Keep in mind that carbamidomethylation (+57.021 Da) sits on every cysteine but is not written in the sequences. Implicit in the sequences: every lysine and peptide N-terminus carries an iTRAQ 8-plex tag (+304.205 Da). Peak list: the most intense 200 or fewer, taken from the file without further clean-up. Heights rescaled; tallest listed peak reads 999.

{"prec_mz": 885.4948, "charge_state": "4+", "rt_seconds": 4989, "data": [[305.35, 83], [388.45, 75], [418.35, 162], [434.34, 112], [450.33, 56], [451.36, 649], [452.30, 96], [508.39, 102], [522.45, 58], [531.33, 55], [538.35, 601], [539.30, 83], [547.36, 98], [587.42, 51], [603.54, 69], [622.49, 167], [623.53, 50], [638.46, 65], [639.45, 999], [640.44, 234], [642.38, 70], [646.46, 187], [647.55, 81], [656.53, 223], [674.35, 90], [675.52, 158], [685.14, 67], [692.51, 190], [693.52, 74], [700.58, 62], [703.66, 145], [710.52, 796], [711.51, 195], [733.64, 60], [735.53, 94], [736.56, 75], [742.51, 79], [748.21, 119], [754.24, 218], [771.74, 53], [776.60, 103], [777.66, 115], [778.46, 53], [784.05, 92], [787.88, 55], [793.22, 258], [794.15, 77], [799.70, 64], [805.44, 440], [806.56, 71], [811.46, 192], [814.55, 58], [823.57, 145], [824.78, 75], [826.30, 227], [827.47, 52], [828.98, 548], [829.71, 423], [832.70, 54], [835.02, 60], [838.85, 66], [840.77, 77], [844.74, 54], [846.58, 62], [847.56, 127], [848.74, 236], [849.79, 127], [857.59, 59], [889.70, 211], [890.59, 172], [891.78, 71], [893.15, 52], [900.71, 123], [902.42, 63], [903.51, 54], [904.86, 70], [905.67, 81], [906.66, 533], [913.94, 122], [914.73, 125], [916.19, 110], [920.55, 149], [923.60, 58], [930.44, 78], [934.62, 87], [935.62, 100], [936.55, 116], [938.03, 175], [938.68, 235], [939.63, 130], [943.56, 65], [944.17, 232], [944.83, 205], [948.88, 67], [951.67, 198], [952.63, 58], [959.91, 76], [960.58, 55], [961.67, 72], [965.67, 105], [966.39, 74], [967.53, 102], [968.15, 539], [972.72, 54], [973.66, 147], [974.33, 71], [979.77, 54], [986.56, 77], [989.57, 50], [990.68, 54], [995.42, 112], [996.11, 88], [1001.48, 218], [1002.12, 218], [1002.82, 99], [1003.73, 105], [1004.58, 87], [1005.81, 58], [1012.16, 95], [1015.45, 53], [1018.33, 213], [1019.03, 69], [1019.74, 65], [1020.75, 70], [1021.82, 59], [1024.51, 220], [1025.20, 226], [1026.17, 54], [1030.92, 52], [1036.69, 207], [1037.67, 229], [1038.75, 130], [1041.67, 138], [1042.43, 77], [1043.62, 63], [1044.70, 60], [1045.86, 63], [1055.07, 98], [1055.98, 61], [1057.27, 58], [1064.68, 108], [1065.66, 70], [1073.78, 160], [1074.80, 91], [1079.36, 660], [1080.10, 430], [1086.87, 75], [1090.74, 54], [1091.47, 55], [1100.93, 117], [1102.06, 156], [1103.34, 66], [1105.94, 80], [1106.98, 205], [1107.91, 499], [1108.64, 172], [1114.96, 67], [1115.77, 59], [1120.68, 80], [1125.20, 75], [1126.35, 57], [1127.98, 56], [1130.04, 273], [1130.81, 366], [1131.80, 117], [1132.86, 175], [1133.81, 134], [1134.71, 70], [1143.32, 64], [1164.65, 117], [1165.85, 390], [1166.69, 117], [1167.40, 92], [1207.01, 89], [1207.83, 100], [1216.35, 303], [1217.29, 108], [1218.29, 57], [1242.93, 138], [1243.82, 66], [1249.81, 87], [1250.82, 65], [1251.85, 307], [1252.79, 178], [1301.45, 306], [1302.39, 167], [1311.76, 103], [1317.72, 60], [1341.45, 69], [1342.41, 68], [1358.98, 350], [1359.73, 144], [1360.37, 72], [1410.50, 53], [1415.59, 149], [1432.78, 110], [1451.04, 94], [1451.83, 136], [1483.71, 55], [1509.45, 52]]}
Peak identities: 451.36 y1 +K, 538.35 y2 +S, 639.45 y3 +T, 710.52 y4 +A, 823.57 y5 +I, 938.68 y6 +D, 1037.67 y7 +V, 1108.64 y8 +A, 1432.78 y21 2+, 434.34 b1 +E, 547.36 b2 +I, 675.52 b3 +Q, 1036.69 b6 +TLM[Oxidation], 1164.65 b7 +Q, 1311.76 b8 +F, 1483.71 b10 +GD, 1165.85 b15 2+, 1216.35 b16 2+ +T, 1251.85 b17 2+ +A, 1301.45 b18 2+ +V, 1358.98 b19 2+ +D, 1415.59 b20 2+ +I, 1451.04 b21 2+ +A, 692.51 y4-H2O, 920.55 y6-H2O, 913.94 b13 2+ or y12 2+, 452.30 y1 13C, 539.30 y2 13C, 640.44 y3 13C, 711.51 y4 13C, 939.63 y6 13C, 1038.75 y7 13C
Rank 1: EIQTLM[Oxidation]QFGDTEIKATAVDIATSK - fairly confident
Chemical formula: C134[13C]21H260N37[15N]3O50S; Mass error: +3.7 ppm; Intensity explained: 28%; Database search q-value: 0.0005; From protein: Heat shock 70 kDa protein 12A (Hspa12a, A0A8I6A691); Measured neutral mass: 3537.950 Da

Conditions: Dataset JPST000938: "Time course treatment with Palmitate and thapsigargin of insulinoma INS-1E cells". Sample organism: Rattus rattus. Recorded for this sample: material: INS-1E insulinoma cells; strain: INS-1E. Proteins were proteolysed with trypsin. Instrument: LTQ Orbitrap Velos; fragmentation: CID. Low-resolution MS/MS; allow 0.5 m/z on fragment masses.